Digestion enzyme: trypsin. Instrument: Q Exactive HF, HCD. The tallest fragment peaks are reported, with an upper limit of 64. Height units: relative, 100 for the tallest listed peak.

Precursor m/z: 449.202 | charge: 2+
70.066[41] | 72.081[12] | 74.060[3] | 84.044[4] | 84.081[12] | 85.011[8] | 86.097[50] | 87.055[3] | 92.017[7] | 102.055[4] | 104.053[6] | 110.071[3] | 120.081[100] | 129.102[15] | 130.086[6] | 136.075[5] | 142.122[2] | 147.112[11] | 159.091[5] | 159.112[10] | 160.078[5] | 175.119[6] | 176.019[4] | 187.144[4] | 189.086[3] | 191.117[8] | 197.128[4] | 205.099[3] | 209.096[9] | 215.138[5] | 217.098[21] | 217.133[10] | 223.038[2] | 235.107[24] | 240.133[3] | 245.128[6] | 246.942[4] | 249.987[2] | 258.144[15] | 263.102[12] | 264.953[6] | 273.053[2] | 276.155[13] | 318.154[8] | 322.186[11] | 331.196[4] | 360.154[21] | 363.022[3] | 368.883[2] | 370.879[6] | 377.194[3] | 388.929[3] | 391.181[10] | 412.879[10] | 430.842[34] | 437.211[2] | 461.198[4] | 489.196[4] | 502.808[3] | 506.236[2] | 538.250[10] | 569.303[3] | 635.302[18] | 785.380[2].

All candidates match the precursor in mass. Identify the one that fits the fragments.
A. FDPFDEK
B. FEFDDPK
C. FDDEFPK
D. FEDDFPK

Which one? A, FDPFDEK.

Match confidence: high
Labelled peaks: 70.07 imm P; 84.04 imm E-H2O; 84.08 imm K-NH3; 102.06 imm E; 120.08 imm F; 129.10 y1-H2O; 130.09 y1-NH3; 147.11 y1; 217.13 internal PF-CO; 235.11 a2; 245.13 internal PF; 258.14 y2-H2O; 263.10 b2; 276.16 y2; 318.15 y5^2+; 360.15 b3; 391.18 y3; 489.20 internal PFDE; 538.25 y4; 635.30 y5